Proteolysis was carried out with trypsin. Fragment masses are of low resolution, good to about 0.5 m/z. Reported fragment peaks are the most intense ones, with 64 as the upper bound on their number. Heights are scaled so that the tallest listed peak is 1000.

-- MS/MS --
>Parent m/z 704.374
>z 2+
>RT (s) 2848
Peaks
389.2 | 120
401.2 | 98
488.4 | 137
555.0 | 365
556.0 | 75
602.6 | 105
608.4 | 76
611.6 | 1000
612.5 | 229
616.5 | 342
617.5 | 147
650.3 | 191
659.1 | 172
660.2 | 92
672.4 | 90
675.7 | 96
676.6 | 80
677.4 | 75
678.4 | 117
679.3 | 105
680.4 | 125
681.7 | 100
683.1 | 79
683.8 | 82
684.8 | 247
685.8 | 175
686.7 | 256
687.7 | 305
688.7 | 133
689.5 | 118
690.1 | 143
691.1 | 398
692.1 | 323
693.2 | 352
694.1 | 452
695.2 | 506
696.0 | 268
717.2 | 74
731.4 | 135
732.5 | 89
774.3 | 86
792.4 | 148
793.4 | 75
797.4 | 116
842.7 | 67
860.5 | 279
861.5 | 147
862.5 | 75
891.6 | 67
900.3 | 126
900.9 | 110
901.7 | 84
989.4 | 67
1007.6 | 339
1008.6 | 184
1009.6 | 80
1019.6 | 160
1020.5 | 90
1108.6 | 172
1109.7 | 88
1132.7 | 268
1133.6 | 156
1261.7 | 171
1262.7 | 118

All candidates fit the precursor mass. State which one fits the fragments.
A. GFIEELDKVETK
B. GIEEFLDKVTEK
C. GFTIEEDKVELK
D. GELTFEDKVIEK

GELTFEDKVIEK, option D.

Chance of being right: 99%
Ions assigned: 611.6: y10²⁺; 695.2: precursor-H2O²⁺; 555.0: y9²⁺; 616.5: y5; 1007.6: y8; 860.5: y7; 1132.7: b10; 1008.6: y8 M+1; 1108.6: y9; 1261.7: b11; 1019.6: b9; 1133.6: b10 M+1; 792.4: b7; 617.5: y5 M+1; 861.5: y7 M+1; 488.4: y4; 731.4: y6; 389.2: y3; 1262.7: b11 M+1; 401.2: b4; 1020.5: b9 M+1; 1109.7: y9 M+1; 774.3: b7-H2O; 793.4: b7 M+1; 677.4: b6; 842.7: y7-H2O